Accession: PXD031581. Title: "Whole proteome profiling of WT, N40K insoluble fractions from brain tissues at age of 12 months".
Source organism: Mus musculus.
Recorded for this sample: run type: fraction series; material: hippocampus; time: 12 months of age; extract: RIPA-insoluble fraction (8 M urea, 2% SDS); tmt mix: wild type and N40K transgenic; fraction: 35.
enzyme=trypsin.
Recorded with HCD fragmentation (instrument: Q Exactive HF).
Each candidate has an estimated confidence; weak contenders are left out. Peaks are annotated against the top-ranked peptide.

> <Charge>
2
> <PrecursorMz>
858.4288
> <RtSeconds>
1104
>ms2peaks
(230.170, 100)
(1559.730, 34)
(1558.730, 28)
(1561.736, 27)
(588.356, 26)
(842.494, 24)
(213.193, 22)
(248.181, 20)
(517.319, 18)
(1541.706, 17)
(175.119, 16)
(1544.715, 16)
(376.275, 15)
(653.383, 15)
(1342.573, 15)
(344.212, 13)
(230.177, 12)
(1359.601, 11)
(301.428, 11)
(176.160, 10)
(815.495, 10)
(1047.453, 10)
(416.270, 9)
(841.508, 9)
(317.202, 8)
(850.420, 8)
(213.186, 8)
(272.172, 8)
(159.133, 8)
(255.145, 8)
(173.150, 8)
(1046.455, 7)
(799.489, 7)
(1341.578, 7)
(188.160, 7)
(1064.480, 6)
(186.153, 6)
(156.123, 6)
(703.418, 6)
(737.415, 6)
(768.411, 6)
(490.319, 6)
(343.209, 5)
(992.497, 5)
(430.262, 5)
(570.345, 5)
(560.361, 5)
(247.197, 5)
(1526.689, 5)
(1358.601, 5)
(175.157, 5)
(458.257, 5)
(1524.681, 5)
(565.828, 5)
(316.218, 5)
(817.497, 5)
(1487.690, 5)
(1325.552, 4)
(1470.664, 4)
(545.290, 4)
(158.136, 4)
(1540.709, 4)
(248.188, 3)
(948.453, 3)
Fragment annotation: {"376.28": "y1 +K[TMT6plex]", "490.32": "y2 +N", "653.38": "y3 +Y", "768.41": "y4 +N[Deamidated]", "344.21": "b1 +[TMT6plex]-N", "458.26": "b2 +N", "545.29": "b3 +S", "948.45": "b6 +SC[Carbamidomethyl]R", "1046.46": "b7-17", "316.22": "a1", "430.26": "a2", "230.17": "whole tag", "1047.45": "b7-17 13C"}
Best candidate: [TMT6plex]-NNSSC[Carbamidomethyl]RN[Deamidated]YNK[TMT6plex] - 90%
PTMs: a TMT 6/10/11-plex tag on the N-terminus, carbamidomethylation on C5, deamidation on N7 and a TMT 6/10/11-plex tag on K10 | Formula: C64[13C]8H116N20[15N]2O24S | Calculated monoisotopic mass: 1714.8463 Da | Mass error: -1.9 ppm | Backbone bonds with an ion: 7 of 9 | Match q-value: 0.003 | From protein: Gap junction alpha-1 protein (Gja1, P23242) | Protein's organism: Mus musculus | Precursor neutral mass: 1714.843 Da | Residues the ladder does not order: S4-R6